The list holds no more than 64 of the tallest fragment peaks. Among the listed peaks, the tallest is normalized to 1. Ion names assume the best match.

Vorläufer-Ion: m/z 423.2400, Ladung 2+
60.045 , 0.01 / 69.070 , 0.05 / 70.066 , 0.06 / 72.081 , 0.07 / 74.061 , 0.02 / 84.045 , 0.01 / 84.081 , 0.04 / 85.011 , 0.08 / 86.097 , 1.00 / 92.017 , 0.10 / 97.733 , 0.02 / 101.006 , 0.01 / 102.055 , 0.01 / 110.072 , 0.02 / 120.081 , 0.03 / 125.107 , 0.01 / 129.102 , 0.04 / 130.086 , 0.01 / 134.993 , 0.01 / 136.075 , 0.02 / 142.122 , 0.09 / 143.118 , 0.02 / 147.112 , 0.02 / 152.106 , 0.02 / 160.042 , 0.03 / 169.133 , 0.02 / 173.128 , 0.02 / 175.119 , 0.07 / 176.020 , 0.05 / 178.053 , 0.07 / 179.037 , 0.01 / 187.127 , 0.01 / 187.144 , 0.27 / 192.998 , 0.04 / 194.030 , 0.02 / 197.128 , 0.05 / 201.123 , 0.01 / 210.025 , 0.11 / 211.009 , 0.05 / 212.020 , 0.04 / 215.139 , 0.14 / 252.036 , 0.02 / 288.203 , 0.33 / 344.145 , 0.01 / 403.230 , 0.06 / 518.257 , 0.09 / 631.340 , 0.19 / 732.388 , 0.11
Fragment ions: y1 +R at 175.119, y2 +L at 288.203, y3 +D at 403.230, y4 +D at 518.257, y5 +I at 631.340, y6 +T at 732.388, b2 +IT at 215.139, b2-H2O at 197.128, a2 at 187.144, internal IDD at 344.145, imm. T at 74.061, imm. L/I at 86.097
Top candidate: ITIDDLR
Confidence in the match: 0.99
Mods: none; Formula: C36H64N10O13; Monoisotopic mass: 844.4654 Da; Precursor error: +0.0 ppm; Share of listed intensity explained: 65%; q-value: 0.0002; Residues the ladder does not order: none

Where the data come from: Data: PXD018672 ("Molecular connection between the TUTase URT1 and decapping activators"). The sample derives from Arabidopsis thaliana. Arabidopsis plants expressing tagged URT1 or a mutant form (m1URT1) were used for immunoprecipitation with formaldehyde crosslinking, followed by LC-MS/MS to find URT1 interacting proteins. Tagged-URT1 pull-downs were compared with control pull-downs from Col-0 or GFP-only plants. Digestion: trypsin.